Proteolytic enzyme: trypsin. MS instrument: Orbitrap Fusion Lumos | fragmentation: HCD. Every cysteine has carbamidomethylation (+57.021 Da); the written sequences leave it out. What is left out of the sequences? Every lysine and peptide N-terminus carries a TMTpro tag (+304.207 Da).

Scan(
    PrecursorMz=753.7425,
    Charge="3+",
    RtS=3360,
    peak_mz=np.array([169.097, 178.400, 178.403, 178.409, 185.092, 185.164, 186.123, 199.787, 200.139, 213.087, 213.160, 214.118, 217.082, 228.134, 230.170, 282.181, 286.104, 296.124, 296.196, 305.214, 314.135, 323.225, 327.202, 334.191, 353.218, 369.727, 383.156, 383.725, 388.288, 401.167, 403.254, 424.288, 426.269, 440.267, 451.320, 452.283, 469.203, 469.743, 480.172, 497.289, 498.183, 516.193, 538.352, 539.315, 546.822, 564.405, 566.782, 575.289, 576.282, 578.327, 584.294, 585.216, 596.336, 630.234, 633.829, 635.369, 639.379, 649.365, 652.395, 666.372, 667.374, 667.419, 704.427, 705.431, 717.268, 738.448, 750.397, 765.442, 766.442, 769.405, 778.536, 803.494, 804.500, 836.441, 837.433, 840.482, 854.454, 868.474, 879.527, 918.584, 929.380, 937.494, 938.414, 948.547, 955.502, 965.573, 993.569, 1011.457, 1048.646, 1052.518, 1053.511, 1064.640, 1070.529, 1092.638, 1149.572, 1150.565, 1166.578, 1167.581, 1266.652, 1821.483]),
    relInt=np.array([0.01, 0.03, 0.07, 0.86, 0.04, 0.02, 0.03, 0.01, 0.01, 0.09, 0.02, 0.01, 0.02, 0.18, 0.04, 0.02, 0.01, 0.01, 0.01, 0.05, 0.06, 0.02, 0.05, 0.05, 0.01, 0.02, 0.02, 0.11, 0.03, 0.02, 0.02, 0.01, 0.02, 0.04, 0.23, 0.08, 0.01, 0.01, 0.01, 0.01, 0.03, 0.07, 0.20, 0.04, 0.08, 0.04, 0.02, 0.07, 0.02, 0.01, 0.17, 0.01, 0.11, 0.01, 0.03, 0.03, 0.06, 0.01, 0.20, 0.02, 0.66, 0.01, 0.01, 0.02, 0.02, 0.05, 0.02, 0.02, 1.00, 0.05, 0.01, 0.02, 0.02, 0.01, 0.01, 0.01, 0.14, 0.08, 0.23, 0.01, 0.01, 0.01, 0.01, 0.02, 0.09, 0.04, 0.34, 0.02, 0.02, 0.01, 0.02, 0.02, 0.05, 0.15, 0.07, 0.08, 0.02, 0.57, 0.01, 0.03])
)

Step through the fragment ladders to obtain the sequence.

Precursor m/z 753.7425 at 3+ works out to 2258.206 Da neutral mass.

From the C-terminus, the y series, with water plus one proton (19.018) as its origin:
y1 451.320: +432.302 = K(+304.21)
y2 538.352: +87.032 = S
y3 652.395: +114.043 = N
y5 854.454: +202.059 = perhaps A + M, or D + S (order unknown)
y6 955.502: +101.048 = T
y7 1070.529: +115.027 = D
y8 1167.581: +97.052 = P
y9 1266.652: +99.071 = V
Last y ion to whole peptide (MH+): 992.56 = an unresolved gap

b ions, from the N-terminus, starting at a proton (1.007):
b1 452.283: +451.276 = F with the terminal +304.21
b2 539.315: +87.032 = S
b3 596.336: +57.021 = G
b4 667.374: +71.038 = A
b5 766.442: +99.068 = V
b6 879.527: +113.085 = L/I
b7 993.569: +114.042 = N
b8 1092.638: +99.069 = V

Reading, N- to C-terminus: FSGAVLNVPDT{202.059}NSK (unresolved stretches are given as masses). Mass does not tell L from I, so L stands for either.

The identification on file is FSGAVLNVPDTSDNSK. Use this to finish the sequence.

- SD: calculated 202.059, observed 202.059
Total: 2258.204 Da calculated, 2258.206 Da from the precursor.

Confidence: almost certain, 99%
What each peak is: 766.442 = b5, 667.374 = b4, 1167.581 = y8, 993.569 = b7, 451.320 = y1, 879.527 = b6, 652.395 = y3, 538.352 = y2, 228.134 = int. LN, 584.294 = y8++, 1092.638 = b8, 854.454 = y5, 596.336 = b3, 955.502 = y6, 213.087 = int. PD, 1150.565 = y8-NH3, 452.283 = b1, 575.289 = y8-H2O++, 1149.572 = y8-H2O, 516.193 = int. PDTSD, 314.135 = int. PDT, 639.379 = a4, 738.448 = a5, 305.214 = cleaved tag, 1070.529 = y7, 327.202 = int. VLN, 539.315 = b2, 965.573 = a7, 185.092 = int. PD-CO, 186.123 = int. NV-CO, 635.369 = y3-NH3, 633.829 = y9++, 426.269 = int. VLNV, 750.397 = y4-NH3, 1064.640 = a8, 1053.511 = y7-NH3, 185.164 = int. VL-CO, 217.082 = int. DT, 213.160 = int. VL, 401.167 = int. PDTS, 1266.652 = y9, 630.234 = int. PDTSDN, 296.124 = int. PDT-H2O, 937.494 = y6-H2O, 1052.518 = y7-H2O, 836.441 = y5-H2O, 214.118 = int. NV, 200.139 = int. LN-CO, 578.327 = b3-H2O, 649.365 = b4-H2O, 837.433 = y5-NH3, 469.743 = y6-NH3++, 424.288 = a1